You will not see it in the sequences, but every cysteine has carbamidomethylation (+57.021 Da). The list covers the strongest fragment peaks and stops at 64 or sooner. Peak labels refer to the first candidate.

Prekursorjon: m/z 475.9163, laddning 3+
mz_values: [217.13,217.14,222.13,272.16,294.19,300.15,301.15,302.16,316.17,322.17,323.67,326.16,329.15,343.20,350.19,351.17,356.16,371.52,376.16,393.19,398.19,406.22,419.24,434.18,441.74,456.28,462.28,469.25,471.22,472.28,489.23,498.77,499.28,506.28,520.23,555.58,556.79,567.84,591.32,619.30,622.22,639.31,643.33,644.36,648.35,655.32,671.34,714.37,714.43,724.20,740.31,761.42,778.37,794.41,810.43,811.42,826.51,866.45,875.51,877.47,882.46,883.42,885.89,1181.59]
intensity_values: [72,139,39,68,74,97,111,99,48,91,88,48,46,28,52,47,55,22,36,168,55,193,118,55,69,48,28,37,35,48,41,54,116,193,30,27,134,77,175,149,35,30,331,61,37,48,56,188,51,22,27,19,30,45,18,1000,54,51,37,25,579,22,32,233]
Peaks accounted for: 393.19 y3+ +SMR, 506.28 y4+ +I, 643.33 y5+ +H, 322.17 y5++, 714.37 y6+ +A, 811.42 y7+ +P, 406.22 y7++, 882.46 y8+ +A, 441.74 y8++, 1181.59 y11+ +ADI, 591.32 y11++, 316.17 b3+ +MIA, 376.16 y3-NH3+, 794.41 y7-NH3+, 217.14 a2+, 300.15 int IAD, 419.24 int PAHI
Candidate peptides:
* MIADIAPAHISMR | confident, 99%
Modified residues: none
Monoisotopic mass: 1424.7268 Da
Matched intensity: 60%
Order not fixed by the main ion series: M1-I2, D4-I5, S11-R13

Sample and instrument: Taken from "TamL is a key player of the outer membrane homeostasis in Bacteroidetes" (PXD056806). This one is from Flavobacterium johnsoniae. Proteolytic enzyme: trypsin. Instrument for these spectra: timsTOF Pro.